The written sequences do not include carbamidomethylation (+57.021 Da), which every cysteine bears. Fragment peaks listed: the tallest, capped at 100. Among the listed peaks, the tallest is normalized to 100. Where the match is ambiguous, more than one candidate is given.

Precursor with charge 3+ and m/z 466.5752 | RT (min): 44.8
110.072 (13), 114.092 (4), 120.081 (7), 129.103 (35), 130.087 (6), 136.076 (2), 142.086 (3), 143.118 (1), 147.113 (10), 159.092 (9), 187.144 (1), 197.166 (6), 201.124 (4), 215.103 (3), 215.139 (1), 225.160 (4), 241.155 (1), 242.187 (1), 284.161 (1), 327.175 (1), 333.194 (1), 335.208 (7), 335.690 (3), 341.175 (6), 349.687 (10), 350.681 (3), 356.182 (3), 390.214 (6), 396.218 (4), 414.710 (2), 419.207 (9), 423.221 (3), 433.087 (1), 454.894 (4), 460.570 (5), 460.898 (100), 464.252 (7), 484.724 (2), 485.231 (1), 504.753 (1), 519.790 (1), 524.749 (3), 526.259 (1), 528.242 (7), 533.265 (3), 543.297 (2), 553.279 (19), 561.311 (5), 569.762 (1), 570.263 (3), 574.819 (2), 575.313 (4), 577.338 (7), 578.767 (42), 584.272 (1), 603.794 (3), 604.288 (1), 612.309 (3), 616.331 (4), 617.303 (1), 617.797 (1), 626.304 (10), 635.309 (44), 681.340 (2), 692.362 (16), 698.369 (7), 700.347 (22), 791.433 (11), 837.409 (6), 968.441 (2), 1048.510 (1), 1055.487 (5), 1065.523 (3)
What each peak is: 147.113 y1; 333.194 y2; 390.214 y3; 553.279 y4; 700.347 y5; 350.681 y5^2; 837.409 y6; 419.207 y6^2; 968.441 y7; 484.724 y7^2; 1055.487 y8; 528.242 y8^2; 578.767 y9^2; 635.309 y10^2; 242.187 b2; 561.311 b5; 698.369 b6; 349.687 b6^2; 423.221 b7^2; 504.753 b8^2; 1065.523 b9; 533.265 b9^2; 626.304 b10^2; 129.103 y1-H2O; 130.087 y1-NH3; 569.762 y9-H2O^2; 225.160 b2-NH3; 543.297 b5-H2O; 681.340 b6-NH3; 341.175 b6-NH3^2; 414.710 b7-NH3^2; 524.749 b9-NH3^2; 617.303 b10-H2O^2; 617.797 b10-NH3^2; 460.570 p-H2O^3; 460.898 p-NH3^3; 187.144 int(LT-CO); 215.139 int(LT); 110.072 H immonium; 120.081 F immonium; 136.076 Y immonium; 159.092 W immonium
Candidates:
  KLTSMHFYGWK [almost certain]
Elemental formula: C67H96N16O15S
Error: +5.4 ppm
Intensity explained: 79%
Cleavages seen: 10 of 10
Protein: Ribonucleoside-diphosphate reductase large subunit (RRM1, P23921)
Location: 719-729
Neutral mass: 1396.704 Da

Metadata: Sample origin: Homo sapiens. Peptides were fragmented with HCD.